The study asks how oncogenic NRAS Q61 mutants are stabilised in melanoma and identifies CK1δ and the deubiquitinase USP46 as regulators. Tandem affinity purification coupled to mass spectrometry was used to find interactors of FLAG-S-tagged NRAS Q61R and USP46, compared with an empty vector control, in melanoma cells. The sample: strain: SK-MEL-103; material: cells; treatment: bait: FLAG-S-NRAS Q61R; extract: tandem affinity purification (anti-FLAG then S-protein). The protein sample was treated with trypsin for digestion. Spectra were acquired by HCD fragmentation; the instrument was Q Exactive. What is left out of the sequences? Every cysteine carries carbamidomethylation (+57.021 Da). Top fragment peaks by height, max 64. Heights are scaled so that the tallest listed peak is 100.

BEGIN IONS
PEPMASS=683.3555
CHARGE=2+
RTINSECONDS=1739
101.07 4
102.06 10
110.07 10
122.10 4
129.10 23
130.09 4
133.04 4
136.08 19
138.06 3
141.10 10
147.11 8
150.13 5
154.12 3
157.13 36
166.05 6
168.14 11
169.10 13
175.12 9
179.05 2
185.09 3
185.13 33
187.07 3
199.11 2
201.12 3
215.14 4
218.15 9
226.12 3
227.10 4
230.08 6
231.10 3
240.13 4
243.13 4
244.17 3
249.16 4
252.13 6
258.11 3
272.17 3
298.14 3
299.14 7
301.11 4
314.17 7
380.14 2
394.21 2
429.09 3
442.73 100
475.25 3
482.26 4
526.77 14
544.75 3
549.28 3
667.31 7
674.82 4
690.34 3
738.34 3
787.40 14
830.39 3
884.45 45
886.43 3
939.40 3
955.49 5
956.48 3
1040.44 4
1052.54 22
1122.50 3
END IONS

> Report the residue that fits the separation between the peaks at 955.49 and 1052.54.
Peak-to-peak difference 97.05; matches proline (P), residue mass 97.05.

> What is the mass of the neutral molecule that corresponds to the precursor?
1364.696 Da, obtained as 2 × (m/z − 1.00728).

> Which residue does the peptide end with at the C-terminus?
Lysine [K].

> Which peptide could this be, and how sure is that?
  AIEPAPPSQGAEAK - 99%

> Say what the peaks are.
442.73 y9++; 884.45 y9; 157.13 a2; 185.13 b2; 129.10 y1-H2O; 1052.54 y11; 787.40 y8; 526.77 y11++; 169.10 PA internal; 102.06 immonium E; 141.10 PA-CO internal; 218.15 y2; 147.11 y1; 314.17 b3; 955.49 y10; 227.10 EP internal; 101.07 immonium Q; 243.13 IE internal; 215.14 IE-CO internal; 130.09 y1-NH3; 201.12 y2-NH3; 475.25 y5; 690.34 y7; 258.11 GAE internal; 298.14 EPA internal; 185.09 PS internal; 394.21 y8++; 199.11 EP-CO internal

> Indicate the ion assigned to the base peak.
At m/z 442.73: y9++, corresponding to the last 9 residues (PPSQGAEAK), charge 2+.

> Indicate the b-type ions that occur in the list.
b2 and b3.